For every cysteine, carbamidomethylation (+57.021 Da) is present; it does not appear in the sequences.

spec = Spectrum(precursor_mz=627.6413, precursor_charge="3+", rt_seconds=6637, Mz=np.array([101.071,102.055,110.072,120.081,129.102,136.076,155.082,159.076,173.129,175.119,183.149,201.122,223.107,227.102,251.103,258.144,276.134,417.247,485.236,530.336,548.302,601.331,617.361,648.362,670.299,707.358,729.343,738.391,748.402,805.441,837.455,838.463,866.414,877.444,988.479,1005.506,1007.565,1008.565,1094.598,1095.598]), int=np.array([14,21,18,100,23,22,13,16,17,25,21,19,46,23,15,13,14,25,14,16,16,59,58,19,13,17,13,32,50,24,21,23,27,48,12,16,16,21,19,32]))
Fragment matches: 175.119 (y1 +R), 417.247 (y3 +LE), 530.336 (y4 +L), 617.361 (y5 +S), 748.402 (y6 +M), 877.444 (y7 +E), 1005.506 (y8 +Q), 201.122 (b2 +LS), 729.343 (b7), 988.479 (y8-NH3), 485.236 (b5-H2O), 173.129 (a2), 227.102 (PE internal), 276.134 (FQ internal), 101.071 (imm Q), 102.055 (imm E), 120.081 (imm F)
Interpretation: LSNTSPEFQEMSLLER
Certainty: 99%
Calculated monoisotopic mass: 1879.8986 Da | Cleavages seen: 9 of 15 | Species: Mus musculus | Neutral mass: 1879.902 Da
Another precursor seems to contribute: TGIGSGLSLSGIVHPELSR [z=3] - 159.076 (b2), 601.331 (y5), 738.391 (y6), 837.455 (y7), 1007.565 (y9), 1094.598 (y10)

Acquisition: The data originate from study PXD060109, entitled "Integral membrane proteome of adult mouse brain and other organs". organism=Mus musculus. The sample: genotype: wild type; material: kidney; extract: integral membrane fraction (carbonate-extracted); time: adult. Digestion was done with trypsin.